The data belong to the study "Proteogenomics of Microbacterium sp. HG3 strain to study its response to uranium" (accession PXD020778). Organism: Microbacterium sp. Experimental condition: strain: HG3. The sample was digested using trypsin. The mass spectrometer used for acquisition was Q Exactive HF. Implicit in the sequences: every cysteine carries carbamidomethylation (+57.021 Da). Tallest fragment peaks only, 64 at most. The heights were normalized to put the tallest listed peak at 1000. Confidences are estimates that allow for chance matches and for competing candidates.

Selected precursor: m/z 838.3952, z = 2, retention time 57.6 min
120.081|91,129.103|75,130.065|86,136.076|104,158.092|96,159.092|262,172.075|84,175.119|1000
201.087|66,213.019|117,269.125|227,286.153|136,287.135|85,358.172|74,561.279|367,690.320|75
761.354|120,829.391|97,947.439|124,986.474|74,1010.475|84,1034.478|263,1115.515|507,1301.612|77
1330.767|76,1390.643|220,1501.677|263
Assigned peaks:
y1 +R 175.119
y4 +WAE 561.279
y5 +E 690.320
y6 +A 761.354
y7 +W 947.439
y8 +S 1034.478
y11 +ENL 1390.643
b2 +ER 286.153
b8 986.474
b9 +E 1115.515
b10 +W 1301.612
b12 +AE 1501.677
y1-NH3 158.092
y2-NH3 287.135
y3-NH3 358.172
b2-NH3 269.125
parent-H2O++ 829.391
int AE 201.087
immonium W 159.092
Call: ERENLSWAEWAER - almost certain
Chemical formula: C73H106N22O24
Precursor error: +0.5 ppm
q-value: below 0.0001
Measured neutral mass: 1674.776 Da
Order not fixed by the main ion series: E1-R2, E3-L5, A11-E12